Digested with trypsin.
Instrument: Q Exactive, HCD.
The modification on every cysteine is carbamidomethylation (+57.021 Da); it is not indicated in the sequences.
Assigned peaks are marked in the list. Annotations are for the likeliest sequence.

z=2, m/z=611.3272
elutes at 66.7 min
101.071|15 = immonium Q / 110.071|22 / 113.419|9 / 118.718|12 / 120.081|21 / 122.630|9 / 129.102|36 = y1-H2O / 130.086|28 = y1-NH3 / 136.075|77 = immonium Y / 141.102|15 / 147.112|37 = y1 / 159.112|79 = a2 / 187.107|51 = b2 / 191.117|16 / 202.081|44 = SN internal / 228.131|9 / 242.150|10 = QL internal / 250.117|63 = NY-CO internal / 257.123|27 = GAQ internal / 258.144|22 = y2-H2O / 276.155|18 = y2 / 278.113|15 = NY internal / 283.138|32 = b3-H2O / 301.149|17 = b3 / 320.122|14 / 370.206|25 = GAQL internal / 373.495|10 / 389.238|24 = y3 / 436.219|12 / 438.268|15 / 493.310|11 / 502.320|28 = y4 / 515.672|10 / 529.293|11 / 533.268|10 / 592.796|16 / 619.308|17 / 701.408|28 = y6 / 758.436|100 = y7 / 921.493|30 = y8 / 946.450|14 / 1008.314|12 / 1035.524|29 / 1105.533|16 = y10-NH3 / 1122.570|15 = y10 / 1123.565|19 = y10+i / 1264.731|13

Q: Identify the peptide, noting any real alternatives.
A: VSNYGAQLLEK (prob. 99%)

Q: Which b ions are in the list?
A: b2 and b3.

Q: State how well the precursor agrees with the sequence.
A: Expected m/z 611.3273; deviation -0.2 ppm.